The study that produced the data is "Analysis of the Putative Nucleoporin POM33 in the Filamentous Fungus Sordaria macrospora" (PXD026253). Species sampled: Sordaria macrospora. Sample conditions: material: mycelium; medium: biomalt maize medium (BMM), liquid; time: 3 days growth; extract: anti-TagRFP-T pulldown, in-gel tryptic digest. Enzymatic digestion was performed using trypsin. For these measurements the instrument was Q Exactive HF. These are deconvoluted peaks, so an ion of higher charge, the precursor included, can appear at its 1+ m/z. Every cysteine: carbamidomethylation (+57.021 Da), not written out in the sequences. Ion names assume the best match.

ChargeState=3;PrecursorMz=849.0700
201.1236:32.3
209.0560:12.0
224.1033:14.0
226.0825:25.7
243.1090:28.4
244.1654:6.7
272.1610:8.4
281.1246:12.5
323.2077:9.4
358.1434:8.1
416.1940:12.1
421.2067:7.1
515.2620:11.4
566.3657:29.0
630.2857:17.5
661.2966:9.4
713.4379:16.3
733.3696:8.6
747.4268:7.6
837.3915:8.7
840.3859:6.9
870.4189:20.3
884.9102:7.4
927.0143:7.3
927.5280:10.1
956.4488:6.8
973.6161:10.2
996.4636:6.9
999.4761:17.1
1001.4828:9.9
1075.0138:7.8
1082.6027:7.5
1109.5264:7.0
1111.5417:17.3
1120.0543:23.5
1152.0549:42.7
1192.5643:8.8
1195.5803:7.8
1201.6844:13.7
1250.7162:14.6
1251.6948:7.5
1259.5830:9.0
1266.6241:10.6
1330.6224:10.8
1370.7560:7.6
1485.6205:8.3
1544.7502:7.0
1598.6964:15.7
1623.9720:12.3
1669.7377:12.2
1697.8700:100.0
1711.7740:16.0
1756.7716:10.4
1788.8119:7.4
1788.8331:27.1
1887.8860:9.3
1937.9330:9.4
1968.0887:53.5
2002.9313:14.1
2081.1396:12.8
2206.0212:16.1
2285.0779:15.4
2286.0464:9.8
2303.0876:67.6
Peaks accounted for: b(2)-NH3 at 226.08; b(2) at 243.11; internal PGFN at 416.19; internal PGFNV at 515.26; internal PGFNVD at 630.29; y(6) at 733.37; y(14)^2+ at 837.39; y(7) at 870.42; y(8) at 999.48; y(17)^2+ at 1001.48; y(18)^2+ at 1075.01; y(20)^2+ at 1152.05; y(10) at 1259.58; y(11)-CH4SO at 1266.62; y(11) at 1330.62; y(13) at 1544.75; y(15) at 1788.83; y(16) at 1887.89; y(17)-CH4SO at 1937.93; y(19) at 2206.02; y(20)-H2O at 2285.08; y(20)-NH3 at 2286.05; y(20) at 2303.09
Best candidate: NQPGFNVDETLAM(+15.99)IEHTNELEK - 99%
Modified residues: oxidation on M13
Monoisotopic mass: 2544.1802 Da
Error: +3.1 ppm
Explained intensity: 40%
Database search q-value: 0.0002
Neutral mass: 2544.188 Da
Stretches of unproven order: N1-Q2, T10-L11, M13-I14, T17-K22